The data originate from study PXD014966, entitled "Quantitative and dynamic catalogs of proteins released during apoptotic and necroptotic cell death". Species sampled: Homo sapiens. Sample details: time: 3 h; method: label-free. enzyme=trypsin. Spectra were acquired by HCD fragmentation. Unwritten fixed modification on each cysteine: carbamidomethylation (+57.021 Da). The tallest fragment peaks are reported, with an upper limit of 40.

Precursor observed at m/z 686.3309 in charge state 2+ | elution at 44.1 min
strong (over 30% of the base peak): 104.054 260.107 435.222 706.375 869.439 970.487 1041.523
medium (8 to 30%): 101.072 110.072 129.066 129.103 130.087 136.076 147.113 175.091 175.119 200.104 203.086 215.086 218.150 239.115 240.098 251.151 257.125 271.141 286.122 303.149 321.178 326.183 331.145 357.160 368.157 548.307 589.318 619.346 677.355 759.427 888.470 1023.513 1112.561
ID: GAMAATYSALNSSK
Match probability: 99%
Mods: none; Elemental formula: C57H94N16O21S; Calculated mass: 1370.6500 Da; Precursor mass error: -2.0 ppm; Matched intensity: 69%; Cleavages seen: 11 of 13; Protein: Ribosomal protein S6 kinase alpha-1 (RPS6KA1, Q15418); Location: 696-709; Species: Homo sapiens; Measured neutral mass: 1370.647 Da; Order taken from the database: G1-A2
Annotation: 101.072 is a2, 104.054 is imm(M), 129.066 is b2, 129.103 is y1-H2O, 130.087 is y1-NH3, 136.076 is imm(Y), 147.113 is y1, 175.091 is internal AM-CO, 203.086 is internal AM, 260.107 is b3, 303.149 is a4, 321.178 is y3, 331.145 is b4, 435.222 is y4, 548.307 is y5, 619.346 is y6, 706.375 is y7, 869.439 is y8, 970.487 is y9, 1023.513 is y10-H2O, 1041.523 is y10, 1112.561 is y11